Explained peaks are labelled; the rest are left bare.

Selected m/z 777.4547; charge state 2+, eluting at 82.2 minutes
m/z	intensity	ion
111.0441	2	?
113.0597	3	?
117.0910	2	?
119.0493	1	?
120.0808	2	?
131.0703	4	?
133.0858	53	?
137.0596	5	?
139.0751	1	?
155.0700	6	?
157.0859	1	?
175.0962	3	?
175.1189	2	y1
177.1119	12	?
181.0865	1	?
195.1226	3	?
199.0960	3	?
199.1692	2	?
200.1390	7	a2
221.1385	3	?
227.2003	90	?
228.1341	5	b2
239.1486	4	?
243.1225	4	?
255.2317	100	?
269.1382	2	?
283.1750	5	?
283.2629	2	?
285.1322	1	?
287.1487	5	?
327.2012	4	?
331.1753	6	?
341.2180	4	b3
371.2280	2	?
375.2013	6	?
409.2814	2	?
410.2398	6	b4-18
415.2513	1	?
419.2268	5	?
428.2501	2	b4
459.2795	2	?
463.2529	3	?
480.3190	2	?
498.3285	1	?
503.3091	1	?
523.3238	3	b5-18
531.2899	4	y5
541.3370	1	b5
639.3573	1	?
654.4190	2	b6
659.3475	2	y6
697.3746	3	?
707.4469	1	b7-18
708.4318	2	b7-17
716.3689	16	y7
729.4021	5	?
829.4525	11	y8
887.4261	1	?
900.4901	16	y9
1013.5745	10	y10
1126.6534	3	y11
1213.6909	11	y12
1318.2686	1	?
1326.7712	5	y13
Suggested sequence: NLLSLLALGQGALDR (prob. 0.99)
Mods: none | Precursor error: +0.7 ppm | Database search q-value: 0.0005 | Protein's organism: Mus musculus | Precursor neutral mass: 1552.895 Da

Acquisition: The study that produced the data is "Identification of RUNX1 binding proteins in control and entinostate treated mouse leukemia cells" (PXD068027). Taxonomy: Mus musculus. Sample conditions: strain: CM+ leukemia cells (Cbfb+/56M, Mx1-Cre+), mixed C57BL/6;129S background; material: leukemia cells, nuclear lysate; health: acute myeloid leukemia; treatment: vehicle (DMSO); time: 24 h; extract: anti-RUNX1 immunoprecipitation. enzyme=trypsin. MS instrument: Orbitrap Fusion Lumos | fragmentation: HCD.